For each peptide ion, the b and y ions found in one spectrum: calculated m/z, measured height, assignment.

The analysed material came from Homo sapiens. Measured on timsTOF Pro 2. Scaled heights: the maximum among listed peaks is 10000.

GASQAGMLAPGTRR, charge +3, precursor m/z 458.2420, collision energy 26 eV
peak(216.098, 3711) <b3>
peak(293.675, 3257) <y5 2+>
peak(329.193, 1901) <y6 2+>
peak(344.156, 1991) <b4>
peak(385.735, 10000) <y7 2+>
peak(479.766, 5342) <y9 2+>
peak(489.289, 4841) <y4>
peak(515.285, 6831) <y10 2+>
peak(579.314, 4978) <y11 2+>
peak(586.342, 2671) <y5>
peak(599.804, 3755) <b13 2+>
peak(622.830, 8506) <y12 2+>
peak(657.379, 3665) <y6>
peak(716.340, 3167) <b8>
peak(770.463, 2671) <y7>
peak(958.525, 2081) <y9>
peak(1029.562, 3350) <y10>

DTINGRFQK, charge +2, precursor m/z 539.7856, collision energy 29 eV
peak(217.082, 5620) <b2>
peak(422.240, 1045) <y3>
peak(444.209, 1244) <b4>
peak(501.230, 870) <b5>
peak(578.341, 1244) <y4>
peak(635.362, 5098) <y5>
peak(657.331, 1766) <b6>
peak(749.405, 10000) <y6>
peak(804.400, 597) <b7>
peak(862.489, 3284) <y7>
peak(932.458, 1219) <b8>
peak(963.537, 2462) <y8>

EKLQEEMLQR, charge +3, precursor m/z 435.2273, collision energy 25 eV
peak(208.634, 2100) <y3 2+>
peak(303.178, 3242) <y2>
peak(371.229, 1206) <b3>
peak(379.190, 977) <b6 2+>
peak(416.262, 10000) <y3>
peak(499.287, 1310) <b4>
peak(523.769, 2079) <y8 2+>
peak(547.302, 9834) <y4>
peak(565.282, 1497) <b9 2+>
peak(587.816, 1289) <y9 2+>
peak(628.330, 1705) <b5>
peak(676.345, 4907) <y5>
peak(757.373, 1455) <b6>
peak(805.387, 2183) <y6>
peak(888.413, 1143) <b7>
peak(933.446, 229) <y7>